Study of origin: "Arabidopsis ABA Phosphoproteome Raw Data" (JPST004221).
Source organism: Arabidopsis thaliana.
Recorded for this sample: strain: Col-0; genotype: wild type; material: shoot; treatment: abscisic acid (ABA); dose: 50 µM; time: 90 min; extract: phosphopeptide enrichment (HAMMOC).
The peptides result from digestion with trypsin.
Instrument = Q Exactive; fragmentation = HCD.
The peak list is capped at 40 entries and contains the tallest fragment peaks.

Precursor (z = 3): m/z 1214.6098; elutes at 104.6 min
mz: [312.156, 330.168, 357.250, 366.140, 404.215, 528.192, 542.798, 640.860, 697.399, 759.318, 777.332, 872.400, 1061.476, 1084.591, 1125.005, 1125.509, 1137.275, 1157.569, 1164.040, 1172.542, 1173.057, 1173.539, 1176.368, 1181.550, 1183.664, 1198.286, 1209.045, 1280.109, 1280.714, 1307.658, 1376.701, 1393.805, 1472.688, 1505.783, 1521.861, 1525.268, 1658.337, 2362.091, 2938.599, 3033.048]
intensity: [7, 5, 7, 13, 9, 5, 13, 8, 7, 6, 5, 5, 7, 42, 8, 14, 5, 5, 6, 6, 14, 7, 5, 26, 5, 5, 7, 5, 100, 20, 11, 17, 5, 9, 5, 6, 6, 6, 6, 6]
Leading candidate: DTITDSGSISNNDDTKVEDLQLPVPETASLEPIK (good)
Modified residues: none
Theoretical neutral mass: 3640.7843 Da
Precursor error: +6.4 ppm
Cleavages seen: 9 of 33
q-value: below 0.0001
Precursor neutral mass: 3640.808 Da
Annotation:
m/z 312.156: b3-H2O
m/z 330.168: b3
m/z 357.250: y3
m/z 542.798: y10++
m/z 640.860: y12++
m/z 697.399: y13++
m/z 759.318: b8-H2O
m/z 777.332: b8
m/z 872.400: b9-H2O
m/z 1084.591: y10
m/z 1125.005: b21++
m/z 1125.509: b21++ isotope
m/z 1172.542: b22-H2O++
m/z 1181.550: b22++
m/z 1183.664: y11
m/z 1280.714: y12
m/z 1376.701: y25++
m/z 1393.805: y13
m/z 1521.861: y14
m/z 2362.091: b22